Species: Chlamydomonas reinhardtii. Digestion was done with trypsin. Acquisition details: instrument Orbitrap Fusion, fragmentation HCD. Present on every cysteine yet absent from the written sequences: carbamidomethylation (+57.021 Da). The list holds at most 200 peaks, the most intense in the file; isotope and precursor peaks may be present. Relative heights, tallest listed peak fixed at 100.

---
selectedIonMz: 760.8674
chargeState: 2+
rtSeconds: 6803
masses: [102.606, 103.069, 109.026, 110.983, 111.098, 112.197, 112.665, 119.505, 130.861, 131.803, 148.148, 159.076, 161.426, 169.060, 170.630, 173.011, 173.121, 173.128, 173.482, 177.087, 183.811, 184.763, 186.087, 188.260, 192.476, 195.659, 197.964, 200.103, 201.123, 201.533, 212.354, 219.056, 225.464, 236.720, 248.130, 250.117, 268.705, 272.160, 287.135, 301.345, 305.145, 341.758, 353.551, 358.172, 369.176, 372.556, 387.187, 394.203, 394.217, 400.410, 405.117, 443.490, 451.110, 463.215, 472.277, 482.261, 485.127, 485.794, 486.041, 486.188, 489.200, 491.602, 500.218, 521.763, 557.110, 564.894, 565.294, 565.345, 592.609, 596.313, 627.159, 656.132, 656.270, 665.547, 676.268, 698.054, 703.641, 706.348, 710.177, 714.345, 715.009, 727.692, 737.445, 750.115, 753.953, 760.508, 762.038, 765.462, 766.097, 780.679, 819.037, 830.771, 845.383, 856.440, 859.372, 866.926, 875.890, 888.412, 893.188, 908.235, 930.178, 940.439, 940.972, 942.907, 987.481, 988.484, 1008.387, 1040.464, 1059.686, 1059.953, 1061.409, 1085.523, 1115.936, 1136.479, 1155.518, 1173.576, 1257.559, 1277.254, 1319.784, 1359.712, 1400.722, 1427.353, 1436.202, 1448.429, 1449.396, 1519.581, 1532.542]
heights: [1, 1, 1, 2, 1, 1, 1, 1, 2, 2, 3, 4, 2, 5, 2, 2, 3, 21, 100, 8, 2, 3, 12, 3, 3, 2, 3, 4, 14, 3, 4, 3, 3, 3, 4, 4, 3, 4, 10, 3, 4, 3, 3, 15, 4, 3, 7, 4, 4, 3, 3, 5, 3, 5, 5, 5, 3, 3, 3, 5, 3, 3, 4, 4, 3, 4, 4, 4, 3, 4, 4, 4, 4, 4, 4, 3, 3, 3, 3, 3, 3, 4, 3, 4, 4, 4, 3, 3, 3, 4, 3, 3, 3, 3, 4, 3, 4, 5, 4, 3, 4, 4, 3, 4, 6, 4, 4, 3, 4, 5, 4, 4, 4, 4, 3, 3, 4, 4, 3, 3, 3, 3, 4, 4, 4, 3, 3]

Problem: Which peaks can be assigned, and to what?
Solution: 177.087 y2 | 305.145 y3 | 463.215 y5 | 201.123 b2 | 272.160 b3 | 387.187 b4 | 888.412 b8 | 987.481 b9 | 159.076 y2-H2O | 287.135 y3-H2O | 369.176 b4-H2O | 482.261 b5-H2O | 173.128 a2 | 988.484 b9 M+1

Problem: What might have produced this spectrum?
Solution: SLADLMEQVATGQAS (prob. 99%)

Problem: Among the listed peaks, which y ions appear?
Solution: y2, y3 and y5.

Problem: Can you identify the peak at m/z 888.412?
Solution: m/z 888.412 is labelled b8, which refers to the first 8 residues (SLADLMEQ), charge 1+.

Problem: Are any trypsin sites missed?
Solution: It has none.

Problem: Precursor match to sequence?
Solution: Theoretical m/z 760.8667; mass error +0.9 ppm.